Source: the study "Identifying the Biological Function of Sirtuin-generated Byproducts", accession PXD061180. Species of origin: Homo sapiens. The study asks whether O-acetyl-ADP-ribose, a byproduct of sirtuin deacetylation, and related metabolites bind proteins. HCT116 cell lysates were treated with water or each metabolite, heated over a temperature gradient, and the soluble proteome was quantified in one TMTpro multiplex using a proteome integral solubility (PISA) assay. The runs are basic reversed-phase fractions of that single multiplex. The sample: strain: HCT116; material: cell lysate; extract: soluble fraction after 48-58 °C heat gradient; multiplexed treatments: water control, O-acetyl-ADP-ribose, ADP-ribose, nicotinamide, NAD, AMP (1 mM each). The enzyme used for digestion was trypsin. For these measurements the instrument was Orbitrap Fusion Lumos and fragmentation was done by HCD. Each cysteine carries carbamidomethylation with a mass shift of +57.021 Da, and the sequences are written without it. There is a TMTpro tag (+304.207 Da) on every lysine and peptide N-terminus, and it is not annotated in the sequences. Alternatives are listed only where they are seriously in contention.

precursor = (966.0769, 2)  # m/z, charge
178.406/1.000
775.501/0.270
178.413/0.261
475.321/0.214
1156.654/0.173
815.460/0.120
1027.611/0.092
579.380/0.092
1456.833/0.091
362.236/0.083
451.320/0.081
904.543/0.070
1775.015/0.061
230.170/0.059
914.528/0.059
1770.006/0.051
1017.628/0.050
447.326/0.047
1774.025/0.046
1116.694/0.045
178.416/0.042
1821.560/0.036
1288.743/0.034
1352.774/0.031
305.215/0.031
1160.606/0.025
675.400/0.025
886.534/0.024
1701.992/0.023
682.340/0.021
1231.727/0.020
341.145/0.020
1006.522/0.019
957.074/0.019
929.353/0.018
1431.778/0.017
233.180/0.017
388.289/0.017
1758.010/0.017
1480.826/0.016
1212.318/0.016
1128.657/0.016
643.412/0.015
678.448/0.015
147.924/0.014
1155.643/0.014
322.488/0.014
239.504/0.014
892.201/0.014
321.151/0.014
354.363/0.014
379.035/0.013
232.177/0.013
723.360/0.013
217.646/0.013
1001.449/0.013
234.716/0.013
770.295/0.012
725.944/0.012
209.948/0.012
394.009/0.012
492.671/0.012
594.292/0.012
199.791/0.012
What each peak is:
- y1, 451.320
- y2, 579.380
- y3, 678.448
- y4, 775.501
- y5, 904.543
- y6, 1017.628
- y7, 1116.694
- y8, 1231.727
- y9, 1288.743
- y11, 1456.833
- b1, 362.236
- b2, 475.321
- b4, 643.412
- b6, 815.460
- b7, 914.528
- b8, 1027.611
- b9, 1156.654
- b11, 1352.774
- b12, 1480.826
- y5-H2O, 886.534
- a2, 447.326
- a9, 1128.657
- precursor-H2O²⁺, 957.074
- internal PAGD, 341.145
- whole tag, 305.215
Proposed peptide: GLPAGDVLEPVQK
Est. probability: 99%
Calculated mass: 1930.1385 Da
Mass error: +0.4 ppm
Intensity explained: 46%
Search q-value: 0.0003
Species: Homo sapiens
Neutral mass: 1930.139 Da
Residues whose order the peaks leave open: P3-A4